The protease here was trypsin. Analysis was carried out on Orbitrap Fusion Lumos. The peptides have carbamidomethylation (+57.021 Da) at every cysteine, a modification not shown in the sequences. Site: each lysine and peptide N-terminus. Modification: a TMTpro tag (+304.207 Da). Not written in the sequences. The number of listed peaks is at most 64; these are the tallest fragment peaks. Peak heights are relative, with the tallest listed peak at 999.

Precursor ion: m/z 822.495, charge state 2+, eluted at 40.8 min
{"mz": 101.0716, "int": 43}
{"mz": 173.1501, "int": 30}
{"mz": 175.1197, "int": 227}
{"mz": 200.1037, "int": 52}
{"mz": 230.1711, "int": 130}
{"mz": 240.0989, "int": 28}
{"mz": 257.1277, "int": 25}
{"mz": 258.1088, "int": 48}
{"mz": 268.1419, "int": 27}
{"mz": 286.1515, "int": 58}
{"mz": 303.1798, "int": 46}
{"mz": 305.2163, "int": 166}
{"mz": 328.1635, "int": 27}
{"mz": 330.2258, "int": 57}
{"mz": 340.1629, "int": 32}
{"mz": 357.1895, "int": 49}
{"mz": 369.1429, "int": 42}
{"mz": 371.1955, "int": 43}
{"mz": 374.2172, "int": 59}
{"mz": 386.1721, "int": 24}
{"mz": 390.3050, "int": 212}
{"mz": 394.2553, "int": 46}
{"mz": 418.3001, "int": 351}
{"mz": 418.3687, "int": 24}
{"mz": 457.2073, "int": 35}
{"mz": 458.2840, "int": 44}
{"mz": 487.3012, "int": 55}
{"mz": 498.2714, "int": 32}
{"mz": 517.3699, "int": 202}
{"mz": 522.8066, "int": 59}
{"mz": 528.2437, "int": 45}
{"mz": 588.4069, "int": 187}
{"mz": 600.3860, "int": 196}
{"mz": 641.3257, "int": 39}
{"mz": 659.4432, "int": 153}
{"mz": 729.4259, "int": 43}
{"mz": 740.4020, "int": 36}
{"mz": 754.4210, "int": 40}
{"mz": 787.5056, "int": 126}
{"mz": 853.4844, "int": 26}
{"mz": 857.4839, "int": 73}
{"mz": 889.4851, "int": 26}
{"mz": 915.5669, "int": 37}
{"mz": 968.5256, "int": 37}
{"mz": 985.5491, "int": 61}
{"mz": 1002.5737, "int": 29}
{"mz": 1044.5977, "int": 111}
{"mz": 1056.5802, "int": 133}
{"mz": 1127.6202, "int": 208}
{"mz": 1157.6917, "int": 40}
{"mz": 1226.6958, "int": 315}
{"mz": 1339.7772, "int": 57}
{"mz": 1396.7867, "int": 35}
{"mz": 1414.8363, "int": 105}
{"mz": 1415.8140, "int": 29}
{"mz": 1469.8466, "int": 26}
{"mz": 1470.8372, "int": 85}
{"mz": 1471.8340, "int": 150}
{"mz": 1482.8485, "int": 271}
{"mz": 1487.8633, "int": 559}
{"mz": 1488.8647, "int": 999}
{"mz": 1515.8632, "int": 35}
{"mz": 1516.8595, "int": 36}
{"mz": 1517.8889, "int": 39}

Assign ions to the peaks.
175.12: y1 +R
303.18: y2 +Q
374.22: y3 +A
487.30: y4 +L
600.39: y5 +L
729.43: y6 +E
857.48: y7 +Q
985.55: y8 +Q
1056.58: y9 +A
1127.62: y10 +A
1226.70: y11 +V
418.30: b1 +I
517.37: b2 +V
588.41: b3 +A
659.44: b4 +A
787.51: b5 +Q
915.57: b6 +Q
1044.60: b7 +E
1157.69: b8 +L
286.15: y2-NH3
357.19: y3-NH3
968.53: y8-NH3
390.31: a1
200.10: internal AQ
240.10: internal QE-H2O
257.13: internal QQ
258.11: internal QE
328.16: internal AQQ
371.20: internal QEL
386.17: internal QQE
457.21: internal AQQE
101.07: immonium Q
305.22: whole tag

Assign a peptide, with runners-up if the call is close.
IVAAQQELLAQR
Confidence: 0.99
Alternative assignments: none close

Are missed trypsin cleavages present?
No missed sites.